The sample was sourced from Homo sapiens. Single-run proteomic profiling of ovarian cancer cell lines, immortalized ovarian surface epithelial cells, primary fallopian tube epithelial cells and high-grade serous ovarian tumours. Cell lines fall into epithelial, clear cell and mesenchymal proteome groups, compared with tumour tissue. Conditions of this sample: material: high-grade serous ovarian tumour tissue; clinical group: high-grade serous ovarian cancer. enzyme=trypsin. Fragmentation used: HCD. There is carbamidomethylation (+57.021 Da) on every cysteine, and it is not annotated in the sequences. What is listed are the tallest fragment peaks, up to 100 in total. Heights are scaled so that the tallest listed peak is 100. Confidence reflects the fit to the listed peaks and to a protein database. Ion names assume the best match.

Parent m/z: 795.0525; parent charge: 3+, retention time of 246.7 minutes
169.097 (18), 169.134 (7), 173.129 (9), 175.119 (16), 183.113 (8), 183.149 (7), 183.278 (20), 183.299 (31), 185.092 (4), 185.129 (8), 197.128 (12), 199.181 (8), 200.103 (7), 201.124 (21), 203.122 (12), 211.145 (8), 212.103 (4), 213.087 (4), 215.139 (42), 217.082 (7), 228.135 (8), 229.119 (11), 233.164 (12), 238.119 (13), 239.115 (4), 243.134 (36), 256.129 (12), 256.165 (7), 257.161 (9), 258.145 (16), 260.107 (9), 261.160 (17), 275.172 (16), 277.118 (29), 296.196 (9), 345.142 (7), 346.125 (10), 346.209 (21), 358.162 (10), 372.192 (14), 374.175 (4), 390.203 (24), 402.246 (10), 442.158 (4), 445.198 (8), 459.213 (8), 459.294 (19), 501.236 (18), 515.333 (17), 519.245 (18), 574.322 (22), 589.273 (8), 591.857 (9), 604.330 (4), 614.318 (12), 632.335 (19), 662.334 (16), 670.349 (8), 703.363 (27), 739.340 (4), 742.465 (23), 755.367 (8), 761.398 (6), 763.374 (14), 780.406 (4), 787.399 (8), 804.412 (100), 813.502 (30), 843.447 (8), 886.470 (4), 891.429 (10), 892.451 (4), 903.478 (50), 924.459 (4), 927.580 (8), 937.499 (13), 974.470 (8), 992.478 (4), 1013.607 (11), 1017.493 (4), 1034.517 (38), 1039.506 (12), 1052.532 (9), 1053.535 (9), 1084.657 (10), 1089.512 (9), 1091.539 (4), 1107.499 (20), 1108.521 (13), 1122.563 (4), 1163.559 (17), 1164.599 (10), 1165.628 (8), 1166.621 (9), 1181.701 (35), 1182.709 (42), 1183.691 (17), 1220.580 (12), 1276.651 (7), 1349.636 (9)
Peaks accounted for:
int(VT-CO)	173.13
int(VT-H2O)	183.11
int(LA)	185.13
int(AQ)	200.10
int(VT)	201.12
a2+	215.14
int(TD)	217.08
int(DL)	229.12
int(IF-CO)	233.16
b2+	243.13
y2-H2O+	257.16
y2-NH3+	258.15
int(MQ)	260.11
int(IF)	261.16
y2+	275.17
int(FE)	277.12
int(QTD)	345.14
int(TED)	346.13
y3+	346.21
int(DLE)	358.16
b3-H2O+	372.19
int(ELM)	374.18
b3+	390.20
int(TDLE)	459.21
y4+	459.29
b4-H2O+	501.24
b4+	519.25
y5+	574.32
b5-H2O+	614.32
b5+	632.34
y6+	703.36
b6+	763.37
y7+	804.41
b7+	891.43
y8+	903.48
b8-H2O+	974.47
b8+	992.48
y9-NH3+	1017.49
y9+	1034.52
b9+	1107.50
y10+	1163.56
b10+	1220.58
y11+	1276.65
b11+	1349.64
Proposed sequence: EIFELMQTDLEMVTEDLAQK - high, 99%
Modified residues: none
Bonds covered: 17 of 19
Taxon: Homo sapiens
Measured neutral mass: 2382.136 Da